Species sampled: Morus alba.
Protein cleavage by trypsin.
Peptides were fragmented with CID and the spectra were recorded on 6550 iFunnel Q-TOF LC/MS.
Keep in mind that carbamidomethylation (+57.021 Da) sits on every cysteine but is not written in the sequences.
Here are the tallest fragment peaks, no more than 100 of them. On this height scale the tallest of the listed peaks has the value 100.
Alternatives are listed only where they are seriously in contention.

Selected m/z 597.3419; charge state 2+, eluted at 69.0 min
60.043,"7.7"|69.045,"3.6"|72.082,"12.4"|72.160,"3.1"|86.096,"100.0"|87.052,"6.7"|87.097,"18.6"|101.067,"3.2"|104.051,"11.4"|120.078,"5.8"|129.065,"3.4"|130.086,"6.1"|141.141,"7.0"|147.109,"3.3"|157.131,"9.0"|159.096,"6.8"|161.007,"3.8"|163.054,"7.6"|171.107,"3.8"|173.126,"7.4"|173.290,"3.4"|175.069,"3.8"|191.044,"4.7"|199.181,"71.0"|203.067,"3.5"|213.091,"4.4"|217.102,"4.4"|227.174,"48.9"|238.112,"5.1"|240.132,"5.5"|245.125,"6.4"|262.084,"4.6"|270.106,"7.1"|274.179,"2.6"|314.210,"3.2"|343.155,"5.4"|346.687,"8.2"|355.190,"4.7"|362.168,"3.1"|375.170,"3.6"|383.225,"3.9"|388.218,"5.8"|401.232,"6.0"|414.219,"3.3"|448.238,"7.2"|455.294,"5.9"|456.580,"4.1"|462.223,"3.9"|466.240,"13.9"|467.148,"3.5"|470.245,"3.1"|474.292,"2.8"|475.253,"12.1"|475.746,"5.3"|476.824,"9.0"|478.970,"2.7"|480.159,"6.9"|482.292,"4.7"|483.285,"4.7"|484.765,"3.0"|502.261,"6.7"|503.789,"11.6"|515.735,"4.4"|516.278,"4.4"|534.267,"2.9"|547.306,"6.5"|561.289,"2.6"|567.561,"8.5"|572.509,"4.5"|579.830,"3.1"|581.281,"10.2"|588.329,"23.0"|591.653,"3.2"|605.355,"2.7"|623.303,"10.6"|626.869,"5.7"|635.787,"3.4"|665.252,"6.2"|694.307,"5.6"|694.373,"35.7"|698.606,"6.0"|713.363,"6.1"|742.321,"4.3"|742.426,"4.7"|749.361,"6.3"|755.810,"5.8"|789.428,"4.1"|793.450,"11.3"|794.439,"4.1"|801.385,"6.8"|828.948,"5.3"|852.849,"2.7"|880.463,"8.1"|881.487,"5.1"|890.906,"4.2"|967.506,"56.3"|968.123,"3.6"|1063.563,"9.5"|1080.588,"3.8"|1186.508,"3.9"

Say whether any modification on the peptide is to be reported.
No, there is none to report.

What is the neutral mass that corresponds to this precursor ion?
1192.669 Da, which is the difference m/z − 1.00728 multiplied by 2.

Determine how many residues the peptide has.
Peptide length = 11 residues.

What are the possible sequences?
LLSSVFVDSVK
Chance of being right: 99%

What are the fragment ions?
448.238: y4
547.306: y5
694.373: y6
793.450: y7
880.463: y8
967.506: y9
1080.588: y10
227.174: b2
314.210: b3
401.232: b4
130.086: y1-NH3
388.218: y7-H2O++
475.253: y9-H2O++
475.746: y9-NH3++
1063.563: y10-NH3
383.225: b4-H2O
482.292: b5-H2O
199.181: a2
588.329: p-H2O++
175.069: internal SS
203.067: internal DS
362.168: internal FVD
60.043: imm. S
72.082: imm. V
86.096: imm. L/I
120.078: imm. F

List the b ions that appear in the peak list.
b2, b3 and b4.

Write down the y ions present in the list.
y4, y5, y6, y7, y8, y9 and y10.